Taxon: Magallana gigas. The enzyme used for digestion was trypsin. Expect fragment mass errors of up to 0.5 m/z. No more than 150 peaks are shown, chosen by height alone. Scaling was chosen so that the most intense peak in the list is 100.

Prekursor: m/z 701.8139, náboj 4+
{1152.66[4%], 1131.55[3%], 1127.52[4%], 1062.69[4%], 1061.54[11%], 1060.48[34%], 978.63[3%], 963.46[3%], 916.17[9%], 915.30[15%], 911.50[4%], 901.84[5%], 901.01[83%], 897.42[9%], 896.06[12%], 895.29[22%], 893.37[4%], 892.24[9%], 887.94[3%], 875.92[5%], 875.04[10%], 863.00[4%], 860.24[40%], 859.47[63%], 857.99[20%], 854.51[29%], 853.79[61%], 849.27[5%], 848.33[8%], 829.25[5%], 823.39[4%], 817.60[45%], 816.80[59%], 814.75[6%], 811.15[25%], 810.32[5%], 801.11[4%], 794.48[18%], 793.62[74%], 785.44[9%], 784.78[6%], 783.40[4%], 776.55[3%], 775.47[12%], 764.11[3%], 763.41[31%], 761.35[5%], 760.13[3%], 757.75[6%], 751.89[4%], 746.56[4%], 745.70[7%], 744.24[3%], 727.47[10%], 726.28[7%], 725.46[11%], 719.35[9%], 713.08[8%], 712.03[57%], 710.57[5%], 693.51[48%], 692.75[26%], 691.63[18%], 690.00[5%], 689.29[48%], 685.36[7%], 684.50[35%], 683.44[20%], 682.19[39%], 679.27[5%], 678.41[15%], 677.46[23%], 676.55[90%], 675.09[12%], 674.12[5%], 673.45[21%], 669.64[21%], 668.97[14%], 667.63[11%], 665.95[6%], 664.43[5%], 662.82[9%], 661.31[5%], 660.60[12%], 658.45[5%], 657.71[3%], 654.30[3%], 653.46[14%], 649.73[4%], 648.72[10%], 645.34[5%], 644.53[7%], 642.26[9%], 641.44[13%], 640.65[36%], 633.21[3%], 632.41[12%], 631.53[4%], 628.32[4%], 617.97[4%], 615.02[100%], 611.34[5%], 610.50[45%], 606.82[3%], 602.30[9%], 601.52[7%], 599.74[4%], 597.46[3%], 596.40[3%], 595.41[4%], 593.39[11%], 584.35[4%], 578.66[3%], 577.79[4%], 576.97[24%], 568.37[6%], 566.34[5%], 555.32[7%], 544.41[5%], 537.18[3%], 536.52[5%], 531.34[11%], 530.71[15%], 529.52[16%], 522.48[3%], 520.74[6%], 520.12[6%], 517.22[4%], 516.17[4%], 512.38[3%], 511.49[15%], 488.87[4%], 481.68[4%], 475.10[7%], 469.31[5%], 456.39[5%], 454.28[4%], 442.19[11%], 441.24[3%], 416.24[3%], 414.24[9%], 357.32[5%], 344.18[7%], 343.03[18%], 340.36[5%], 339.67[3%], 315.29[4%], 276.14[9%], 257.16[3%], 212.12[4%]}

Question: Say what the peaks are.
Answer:
  529.52 y13 3+
  568.37 y4
  576.97 y9 2+
  610.50 y15 3+ or b10 2+
  676.55 y11 2+
  682.19 y5
  691.63 b11 2+
  712.03 y12 2+
  727.47 b12 2+
  761.35 b6
  783.40 y6
  793.62 y13 2+
  816.80 y20 3+
  848.33 b7
  849.27 b7 isotope
  857.99 y14 2+
  859.47 y21 3+
  911.50 y7
  915.30 y15 2+
  1152.66 y9

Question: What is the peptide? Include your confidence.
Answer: NNQC[+57.0215]DESKNEYAAQLQQTNQHQR
Certainty: very high, 99%
Other possibilities: none close

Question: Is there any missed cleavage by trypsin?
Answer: Missed cleavage count: 1; located after K8.

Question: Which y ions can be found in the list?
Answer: y4, y5, y6, y7, y9, y11, y12, y13, y14, y15, y20 and y21.